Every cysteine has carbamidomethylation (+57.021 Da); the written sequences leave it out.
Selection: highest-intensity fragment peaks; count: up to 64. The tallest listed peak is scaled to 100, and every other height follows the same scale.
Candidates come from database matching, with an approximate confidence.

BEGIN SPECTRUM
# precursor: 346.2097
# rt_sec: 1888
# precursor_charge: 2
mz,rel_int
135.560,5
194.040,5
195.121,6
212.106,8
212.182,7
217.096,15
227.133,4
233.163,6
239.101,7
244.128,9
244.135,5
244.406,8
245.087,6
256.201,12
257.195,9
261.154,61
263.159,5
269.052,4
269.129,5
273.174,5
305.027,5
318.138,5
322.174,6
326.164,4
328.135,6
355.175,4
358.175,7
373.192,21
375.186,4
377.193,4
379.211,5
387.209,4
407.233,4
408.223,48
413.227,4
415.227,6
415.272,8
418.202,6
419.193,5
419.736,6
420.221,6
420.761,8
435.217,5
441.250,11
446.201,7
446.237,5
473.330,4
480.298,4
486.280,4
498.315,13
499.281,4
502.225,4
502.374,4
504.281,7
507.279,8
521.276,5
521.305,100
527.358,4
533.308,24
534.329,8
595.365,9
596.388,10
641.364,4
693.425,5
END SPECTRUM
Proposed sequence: KKSSGGK (0.50)
Peak identities:
| m/z | ion |
|---|---|
| 261.154 | y3 |
| 435.217 | y5 |
| 257.195 | b2 |
| 244.128 | y3-NH3 |

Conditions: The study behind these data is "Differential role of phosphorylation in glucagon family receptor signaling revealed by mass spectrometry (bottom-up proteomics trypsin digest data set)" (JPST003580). Sample from Homo sapiens. Experimental condition: strain: FreeStyle 293-F; material: cells; treatment: biotinylated GCGR antagonist; dose: 1 µM; time: 10 min. For digestion, trypsin was used.